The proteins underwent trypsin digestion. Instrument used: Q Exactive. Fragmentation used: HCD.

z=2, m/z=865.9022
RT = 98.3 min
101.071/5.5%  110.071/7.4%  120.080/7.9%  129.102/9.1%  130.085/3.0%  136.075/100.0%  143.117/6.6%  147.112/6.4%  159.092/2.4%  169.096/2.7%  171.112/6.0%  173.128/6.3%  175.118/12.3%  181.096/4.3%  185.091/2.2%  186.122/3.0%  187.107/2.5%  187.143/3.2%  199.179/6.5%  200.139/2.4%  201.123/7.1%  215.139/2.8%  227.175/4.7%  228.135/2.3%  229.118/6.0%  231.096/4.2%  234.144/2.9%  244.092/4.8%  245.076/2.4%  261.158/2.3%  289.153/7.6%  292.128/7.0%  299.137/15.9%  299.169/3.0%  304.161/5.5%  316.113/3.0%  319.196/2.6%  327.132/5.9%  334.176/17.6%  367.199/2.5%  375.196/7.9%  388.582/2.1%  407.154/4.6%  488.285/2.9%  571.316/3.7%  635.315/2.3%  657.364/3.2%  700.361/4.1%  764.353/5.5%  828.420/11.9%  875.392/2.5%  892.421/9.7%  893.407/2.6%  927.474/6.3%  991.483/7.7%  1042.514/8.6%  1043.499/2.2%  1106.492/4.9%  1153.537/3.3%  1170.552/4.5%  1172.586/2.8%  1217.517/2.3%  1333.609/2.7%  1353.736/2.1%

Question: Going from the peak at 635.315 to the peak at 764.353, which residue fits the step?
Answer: Difference 129.038, in line with glutamate (E) (residue mass 129.043).

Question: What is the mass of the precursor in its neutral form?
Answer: Take the m/z, subtract 1.00728, multiply what remains by 2, and you get 1729.790 Da.

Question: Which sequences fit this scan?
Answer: GLYYQDVQEM[Oxidation]LAER
Estimated confidence: near certain, 99%

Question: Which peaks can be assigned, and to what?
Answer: 175.118 is y_1 | 304.161 is y_2 | 375.196 is y_3 | 488.285 is y_4 | 635.315 is y_5 | 764.353 is y_6 | 892.421 is y_7 | 991.483 is y_8 | 171.112 is b_2 | 334.176 is b_3 | 571.316 is y_5-CH4SO | 700.361 is y_6-CH4SO | 828.420 is y_7-CH4SO | 875.392 is y_7-NH3 | 1042.514 is y_9-CH4SO | 143.117 is a_2 | 200.139 is internal VQ-CO | 228.135 is internal VQ | 244.092 is internal QD | 292.128 is internal YQ | 299.137 is internal YY-CO | 327.132 is internal YY | 407.154 is internal YQD | 101.071 is immonium Q | 136.075 is immonium Y